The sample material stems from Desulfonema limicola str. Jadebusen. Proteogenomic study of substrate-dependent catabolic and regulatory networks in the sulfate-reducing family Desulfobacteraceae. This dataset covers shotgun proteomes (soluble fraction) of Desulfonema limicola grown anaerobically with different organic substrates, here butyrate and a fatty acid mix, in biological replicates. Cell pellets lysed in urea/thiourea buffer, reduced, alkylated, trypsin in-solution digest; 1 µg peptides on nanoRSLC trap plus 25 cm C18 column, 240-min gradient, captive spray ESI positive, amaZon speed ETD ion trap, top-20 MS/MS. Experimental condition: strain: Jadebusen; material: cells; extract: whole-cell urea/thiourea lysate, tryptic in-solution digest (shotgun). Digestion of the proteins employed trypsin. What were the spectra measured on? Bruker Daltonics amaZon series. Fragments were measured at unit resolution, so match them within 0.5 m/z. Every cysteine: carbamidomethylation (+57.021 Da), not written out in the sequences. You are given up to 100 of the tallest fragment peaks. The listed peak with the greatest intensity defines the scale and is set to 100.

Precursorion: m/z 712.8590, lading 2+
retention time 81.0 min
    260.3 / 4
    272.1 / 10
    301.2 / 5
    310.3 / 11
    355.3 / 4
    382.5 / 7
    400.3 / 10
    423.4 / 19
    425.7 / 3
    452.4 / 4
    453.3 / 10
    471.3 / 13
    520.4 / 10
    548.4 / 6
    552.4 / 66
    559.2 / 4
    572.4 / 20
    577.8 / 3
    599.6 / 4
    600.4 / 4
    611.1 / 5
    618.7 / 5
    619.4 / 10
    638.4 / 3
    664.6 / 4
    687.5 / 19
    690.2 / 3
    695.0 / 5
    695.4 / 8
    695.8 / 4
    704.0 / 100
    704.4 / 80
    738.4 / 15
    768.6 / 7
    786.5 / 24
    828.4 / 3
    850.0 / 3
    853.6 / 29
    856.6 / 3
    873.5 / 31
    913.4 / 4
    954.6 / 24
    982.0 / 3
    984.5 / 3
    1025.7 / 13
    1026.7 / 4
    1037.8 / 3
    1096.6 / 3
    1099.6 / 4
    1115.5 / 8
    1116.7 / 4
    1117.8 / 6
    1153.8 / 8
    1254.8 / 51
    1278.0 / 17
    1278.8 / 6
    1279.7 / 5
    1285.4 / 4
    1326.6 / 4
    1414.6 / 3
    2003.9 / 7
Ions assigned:
- y2, 310.3
- y3, 423.4
- y4, 552.4
- y6, 738.4
- y7, 853.6
- y8, 954.6
- y9, 1025.7
- y10, 1096.6
- y11, 1153.8
- y12, 1254.8
- b3, 272.1
- b5, 400.3
- b6, 471.3
- b7, 572.4
- b8, 687.5
- b9, 786.5
- b10, 873.5
- b12, 1115.5
- b5-18, 382.5
- b6-18, 453.3
- b9-18, 768.6
- b11-18, 984.5
- a4, 301.2
- parent-18^2, 704.0
- y9 iso1, 1026.7
Proposed sequence: AVTGAATDVSEIYK 99%
Modifications: none
Chemical formula: C62H101N15O23
Calculated monoisotopic mass: 1423.7195 Da
Mass error: -11.2 ppm
Explained intensity: 67%
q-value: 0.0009
Residues whose order the peaks leave open: A1-V2, Y13-K14